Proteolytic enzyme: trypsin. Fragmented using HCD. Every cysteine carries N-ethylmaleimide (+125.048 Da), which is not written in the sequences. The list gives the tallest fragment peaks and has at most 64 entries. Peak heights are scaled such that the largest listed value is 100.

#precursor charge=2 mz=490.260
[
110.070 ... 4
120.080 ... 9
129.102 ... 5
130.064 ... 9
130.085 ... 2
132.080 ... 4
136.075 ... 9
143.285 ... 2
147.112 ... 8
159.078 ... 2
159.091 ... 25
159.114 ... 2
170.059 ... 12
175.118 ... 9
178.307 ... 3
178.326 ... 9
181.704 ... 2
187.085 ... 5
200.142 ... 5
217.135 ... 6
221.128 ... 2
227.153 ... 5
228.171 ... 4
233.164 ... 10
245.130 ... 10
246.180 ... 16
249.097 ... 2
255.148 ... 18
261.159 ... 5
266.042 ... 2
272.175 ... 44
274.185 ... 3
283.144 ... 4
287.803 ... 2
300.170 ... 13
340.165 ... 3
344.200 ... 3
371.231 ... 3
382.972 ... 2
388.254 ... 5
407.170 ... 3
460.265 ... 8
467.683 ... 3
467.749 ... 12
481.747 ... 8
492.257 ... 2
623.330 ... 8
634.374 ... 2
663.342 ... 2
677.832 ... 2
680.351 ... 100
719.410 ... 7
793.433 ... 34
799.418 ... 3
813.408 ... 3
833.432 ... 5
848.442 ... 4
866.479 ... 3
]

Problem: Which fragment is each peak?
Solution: 136.075 immonium Y, 159.091 immonium W, 175.118 y1+, 272.175 a2+, 274.185 y2+, 300.170 b2+, 407.170 internal GYW, 460.265 y3+, 481.747 p-NH3++, 623.330 y4+, 680.351 y5+, 793.433 y6+

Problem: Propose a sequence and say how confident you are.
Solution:
1. WLGYWVR: 99%

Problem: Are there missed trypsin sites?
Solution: None were missed.

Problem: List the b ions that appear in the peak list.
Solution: b2.

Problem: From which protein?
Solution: phosphatidylinositol-3,4,5-trisphosphate 3-phosphatase (AAT19DRAFT_9610, A0A2T0A2Q2, Rhodotorula toruloides), residues 255 to 261; it is shared, with other genes numbering 3.

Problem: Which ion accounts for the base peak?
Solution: m/z 680.351 is identified as y5+, representing the last 5 residues (GYWVR), charge 1+.